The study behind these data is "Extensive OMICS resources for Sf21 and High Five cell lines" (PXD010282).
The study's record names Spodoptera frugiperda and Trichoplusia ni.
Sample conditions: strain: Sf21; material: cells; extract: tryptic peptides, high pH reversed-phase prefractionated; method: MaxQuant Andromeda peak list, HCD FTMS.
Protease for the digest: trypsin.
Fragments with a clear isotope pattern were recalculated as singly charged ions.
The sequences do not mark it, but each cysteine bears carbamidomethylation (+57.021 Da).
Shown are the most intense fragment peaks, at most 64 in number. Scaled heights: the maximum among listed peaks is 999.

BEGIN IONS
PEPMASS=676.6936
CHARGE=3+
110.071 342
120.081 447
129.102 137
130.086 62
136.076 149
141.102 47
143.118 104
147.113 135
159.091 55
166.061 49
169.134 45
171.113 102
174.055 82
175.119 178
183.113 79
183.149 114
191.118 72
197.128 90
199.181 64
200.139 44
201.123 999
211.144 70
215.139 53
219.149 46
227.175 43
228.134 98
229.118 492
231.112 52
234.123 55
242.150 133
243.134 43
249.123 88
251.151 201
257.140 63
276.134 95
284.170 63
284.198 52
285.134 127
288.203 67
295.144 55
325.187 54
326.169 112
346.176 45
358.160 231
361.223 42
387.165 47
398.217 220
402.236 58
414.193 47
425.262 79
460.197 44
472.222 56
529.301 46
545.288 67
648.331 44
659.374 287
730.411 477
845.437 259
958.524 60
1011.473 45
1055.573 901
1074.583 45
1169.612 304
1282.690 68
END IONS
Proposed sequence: DLEFAGLLNPLDAPHHLR (confident, 99%)
Mods: none; Chemical formula: C92H142N26O26; Matched intensity: 74%; Bond coverage: 12 of 17; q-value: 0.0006; Order not shown by the fragments: D1-L2, F4-L7, P14-H15
Identified fragments: 175.119 (y1) | 288.203 (y2) | 425.262 (y3) | 659.374 (y5) | 730.411 (y6) | 845.437 (y7) | 958.524 (y8) | 1055.573 (y9) | 1169.612 (y10) | 1282.690 (y11) | 229.118 (b2) | 358.160 (b3) | 545.288 (y4-NH3) | 201.123 (a2) | 143.118 (GL-CO internal) | 171.113 (GL internal) | 183.149 (PL-CO internal) | 199.181 (LL-CO internal) | 200.139 (LN-CO internal) | 211.144 (PL internal) | 215.139 (LE-CO internal) | 227.175 (LL internal) | 228.134 (LN internal) | 242.150 (AGL internal) | 243.134 (LE internal) | 251.151 (HL internal) | 276.134 (FAG internal) | 284.198 (GLL internal) | 325.187 (LNP internal) | 326.169 (PLD internal) | 110.071 (immonium H) | 120.081 (immonium F)